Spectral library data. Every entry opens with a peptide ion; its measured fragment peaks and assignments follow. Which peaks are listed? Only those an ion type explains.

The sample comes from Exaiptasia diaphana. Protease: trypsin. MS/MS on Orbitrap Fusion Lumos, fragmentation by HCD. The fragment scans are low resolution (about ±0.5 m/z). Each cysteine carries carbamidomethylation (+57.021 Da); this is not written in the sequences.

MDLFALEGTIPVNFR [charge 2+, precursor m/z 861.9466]
120.09 44 Imm-F
175.14 29 y1
247.11 30 b2
332.22 20 a3
360.24 38 b3
560.34 23 b5-H2O
578.38 37 b5
615.43 28 y5-NH3
632.41 96 y5
633.25 28 y5+i
673.44 27 b6-H2O
745.62 33 y6
846.50 30 y7
885.56 21 y8-H2O
903.59 100 y8
904.49 46 y8+i
1014.57 27 y9-H2O
1032.61 93 y9
1033.59 38 y9+i
1145.68 52 y10
1146.63 29 y10+i
1216.73 50 y11
1217.71 27 y11+i
Probability correct: 99%

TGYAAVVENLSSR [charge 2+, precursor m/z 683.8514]
136.13 100 Imm-Y
159.10 22 b2
175.15 31 y1
244.18 27 y2-H2O
262.17 14 y2
304.19 13 b3-H2O
322.17 23 b3
349.22 13 y3
375.31 13 b4-H2O
393.29 18 b4
436.25 14 a5
446.30 14 b5-H2O
464.27 22 b5
545.39 16 b6-H2O
563.39 13 b6
576.38 18 y5
687.36 18 y6-H2O
705.47 37 y6
804.46 80 y7
805.47 25 y7+i
886.53 16 y8-NH3
903.58 59 y8
904.53 25 y8+i
974.59 55 y9
975.62 27 y9+i
1045.62 45 y10
1046.60 20 y10+i
Probability correct: 99%

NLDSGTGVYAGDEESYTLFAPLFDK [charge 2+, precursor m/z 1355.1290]
129.17 4 y1-H2O
200.12 10 a2
211.16 8 b2-NH3
228.15 12 b2
262.11 6 y2
343.25 8 b3
402.23 4 a4
409.28 16 y3
430.25 4 b4
522.27 6 y4
571.30 5 b6-NH3
588.31 5 b6
601.31 7 y5-H2O
619.38 100 y5
620.39 24 y5+i
627.33 6 b7-H2O
628.30 6 b7-NH3
645.32 9 b7
672.46 5 y6-H2O
690.43 51 y6
691.39 14 y6+i
716.41 4 a8
726.35 11 b8-H2O
744.35 11 b8
837.49 30 y7
838.52 9 y7+i
889.38 6 b9-H2O
907.47 7 b9
950.60 19 y8
951.49 5 y8+i
978.56 4 b10
1051.67 19 y9
1052.56 8 y9+i
1214.77 7 y10
1301.76 9 y11
1731.85 5 y15
Probability correct: 99%